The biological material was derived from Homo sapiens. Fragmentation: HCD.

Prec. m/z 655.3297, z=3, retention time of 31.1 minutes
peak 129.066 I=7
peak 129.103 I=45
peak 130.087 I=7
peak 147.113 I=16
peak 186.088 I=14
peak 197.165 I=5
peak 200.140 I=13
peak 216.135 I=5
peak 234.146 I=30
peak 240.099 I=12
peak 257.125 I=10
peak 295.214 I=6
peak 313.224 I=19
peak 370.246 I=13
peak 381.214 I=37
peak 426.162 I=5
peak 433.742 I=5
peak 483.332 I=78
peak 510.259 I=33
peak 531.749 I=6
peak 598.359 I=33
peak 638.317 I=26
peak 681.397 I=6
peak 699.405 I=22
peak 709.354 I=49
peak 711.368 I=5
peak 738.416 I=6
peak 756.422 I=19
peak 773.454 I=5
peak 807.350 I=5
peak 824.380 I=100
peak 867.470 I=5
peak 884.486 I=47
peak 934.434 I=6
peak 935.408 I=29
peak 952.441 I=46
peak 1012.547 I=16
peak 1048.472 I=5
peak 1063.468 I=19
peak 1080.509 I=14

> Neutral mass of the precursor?
The value is 1962.967 Da, the product of (m/z − 1.00728) and 3.

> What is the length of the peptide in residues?
A total of 18 residues.

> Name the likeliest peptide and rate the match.
KALGLDTGQQQDAQEFSK (prob. 99%)

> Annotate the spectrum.
147.11 -> y1 | 234.15 -> y2 | 381.21 -> y3 | 510.26 -> y4 | 638.32 -> y5 | 709.35 -> y6 | 824.38 -> y7 | 952.44 -> y8 | 1080.51 -> y9 | 200.14 -> b2 | 313.22 -> b3 | 370.25 -> b4 | 483.33 -> b5 | 598.36 -> b6 | 699.41 -> b7 | 756.42 -> b8 | 884.49 -> b9 | 1012.55 -> b10 | 129.10 -> y1-H2O | 130.09 -> y1-NH3 | 216.14 -> y2-H2O | 807.35 -> y7-NH3 | 934.43 -> y8-H2O | 935.41 -> y8-NH3 | 1063.47 -> y9-NH3 | 531.75 -> y9-H2O++ | 295.21 -> b3-H2O | 681.40 -> b7-H2O | 738.42 -> b8-H2O | 433.74 -> b9-H2O++ | 186.09 -> int. GQ | 257.13 -> int. QQ